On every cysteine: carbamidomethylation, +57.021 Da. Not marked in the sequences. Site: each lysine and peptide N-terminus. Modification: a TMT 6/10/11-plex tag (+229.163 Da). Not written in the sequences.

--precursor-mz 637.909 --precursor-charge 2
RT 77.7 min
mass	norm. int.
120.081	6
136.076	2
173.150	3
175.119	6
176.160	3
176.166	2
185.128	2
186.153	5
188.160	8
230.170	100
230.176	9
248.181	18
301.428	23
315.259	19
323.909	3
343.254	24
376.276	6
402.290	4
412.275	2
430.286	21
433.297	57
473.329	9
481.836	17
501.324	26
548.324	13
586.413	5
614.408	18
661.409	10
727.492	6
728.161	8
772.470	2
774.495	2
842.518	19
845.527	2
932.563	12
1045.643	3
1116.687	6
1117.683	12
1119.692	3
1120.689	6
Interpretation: LSALLDGK (prob. 50%) / LSALIDGK (prob. 50%)
Neutral mass: 1273.803 Da
Labelled peaks (best match):
internal AL: 185.128
cleaved tag: 230.170
a1: 315.259
b1: 343.254
y1: 376.276
a2: 402.290
b2-H2O: 412.275
b2: 430.286
y2: 433.297
a3: 473.329
b3: 501.324
y3: 548.324
a4: 586.413
b4: 614.408
y4: 661.409
b5: 727.492
y5: 774.495
b6: 842.518
y6: 845.527
y7: 932.563

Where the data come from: The sample comes from Mus musculus. Sample conditions: run type: fraction series; material: hippocampus; time: 12 months of age; extract: RIPA-insoluble fraction (8 M urea, 2% SDS); tmt mix: wild type and N40K transgenic; fraction: 32. The sample was digested using trypsin. Mass spectrometer Q Exactive HF, fragmentation HCD.